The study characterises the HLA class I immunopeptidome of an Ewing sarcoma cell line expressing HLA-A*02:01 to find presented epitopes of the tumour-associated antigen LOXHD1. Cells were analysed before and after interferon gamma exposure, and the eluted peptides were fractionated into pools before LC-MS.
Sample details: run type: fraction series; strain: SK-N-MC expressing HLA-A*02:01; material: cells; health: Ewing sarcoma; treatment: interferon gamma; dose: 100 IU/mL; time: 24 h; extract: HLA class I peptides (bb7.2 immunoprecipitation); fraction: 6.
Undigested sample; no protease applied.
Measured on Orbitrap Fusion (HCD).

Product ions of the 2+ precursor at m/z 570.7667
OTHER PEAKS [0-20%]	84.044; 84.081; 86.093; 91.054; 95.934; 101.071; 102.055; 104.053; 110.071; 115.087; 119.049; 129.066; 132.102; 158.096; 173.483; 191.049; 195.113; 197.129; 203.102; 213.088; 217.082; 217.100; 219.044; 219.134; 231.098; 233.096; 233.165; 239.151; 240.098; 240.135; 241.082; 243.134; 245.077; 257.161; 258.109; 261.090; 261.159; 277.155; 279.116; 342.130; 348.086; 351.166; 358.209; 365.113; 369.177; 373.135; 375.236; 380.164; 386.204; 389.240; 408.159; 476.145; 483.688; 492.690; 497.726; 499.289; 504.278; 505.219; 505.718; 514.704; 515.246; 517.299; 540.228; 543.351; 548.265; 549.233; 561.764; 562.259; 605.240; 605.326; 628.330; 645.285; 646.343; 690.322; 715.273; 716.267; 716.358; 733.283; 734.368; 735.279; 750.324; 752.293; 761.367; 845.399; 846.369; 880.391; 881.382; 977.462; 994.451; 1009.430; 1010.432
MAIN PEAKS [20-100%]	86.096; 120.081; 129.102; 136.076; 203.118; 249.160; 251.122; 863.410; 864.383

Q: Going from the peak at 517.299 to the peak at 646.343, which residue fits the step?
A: The peaks are 129.044 apart, matching glutamate (E) with residue mass 129.043.

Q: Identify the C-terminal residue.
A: L/I, leucine or isoleucine.

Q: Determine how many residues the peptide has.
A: 9 amino acid residues.

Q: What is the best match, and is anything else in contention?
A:
#1 YLCDEQKEL - 0.99

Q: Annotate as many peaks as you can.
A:
imm E-H2O	84.044
imm K-NH3	84.081
imm L/I	86.096
imm Q	101.071
imm E	102.055
y1	132.102
imm Y	136.076
y2-H2O	243.134
a2	249.160
b2	277.155
int(CDE)	348.086
int(DEQ)	373.135
b3	380.164
int(EQK)	386.204
y3	389.240
int(CDEQ)	476.145
y4-H2O	499.289
b8^2	505.219
b8^2 M+1	505.718
int(EQKE)	515.246
y4	517.299
precursor-H2O^2	561.764
precursor-NH3^2	562.259
y5-H2O	628.330
y5	646.343
b6	752.293
y6	761.367
y7-H2O	846.369
y7	864.383
b7	880.391
y8	977.462
b8	1009.430
Likely co-fragmented peptide: FMEETERSL, charge 2, m/z 571.26; its peaks: y2 219.134, b2 279.116, y3 375.236, b3 408.159, y4 504.278, y5 605.326, y6 734.368, y7 863.410, y8 994.451, b8 1010.432